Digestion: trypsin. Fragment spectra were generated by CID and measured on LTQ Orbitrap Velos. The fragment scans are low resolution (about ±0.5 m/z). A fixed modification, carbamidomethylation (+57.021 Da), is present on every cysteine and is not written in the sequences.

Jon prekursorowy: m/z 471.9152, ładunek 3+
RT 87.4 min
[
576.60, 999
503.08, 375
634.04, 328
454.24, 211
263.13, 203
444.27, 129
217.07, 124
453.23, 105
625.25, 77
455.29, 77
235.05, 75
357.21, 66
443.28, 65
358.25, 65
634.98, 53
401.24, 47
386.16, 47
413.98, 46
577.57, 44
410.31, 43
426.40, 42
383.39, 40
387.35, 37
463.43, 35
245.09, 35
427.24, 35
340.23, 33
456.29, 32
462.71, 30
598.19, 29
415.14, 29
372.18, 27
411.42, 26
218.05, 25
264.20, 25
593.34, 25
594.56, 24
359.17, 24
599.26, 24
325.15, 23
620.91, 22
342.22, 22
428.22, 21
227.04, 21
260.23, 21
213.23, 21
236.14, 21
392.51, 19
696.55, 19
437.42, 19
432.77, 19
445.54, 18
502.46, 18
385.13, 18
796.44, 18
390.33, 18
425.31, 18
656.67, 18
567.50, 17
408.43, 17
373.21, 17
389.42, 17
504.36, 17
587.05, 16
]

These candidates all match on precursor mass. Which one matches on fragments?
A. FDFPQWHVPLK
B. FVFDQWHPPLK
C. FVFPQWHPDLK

A, that is, FDFPQWHVPLK. The b and y ions that match come to 13 for A, 7 for B and 4 for C.

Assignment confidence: confident, 99%
What each peak is: y2 at 260.23 | y3 at 357.21 | y5 at 593.34 | y7^2 at 454.24 | y8^2 at 503.08 | y9^2 at 576.60 | y10^2 at 634.04 | b2 at 263.13 | b3 at 410.31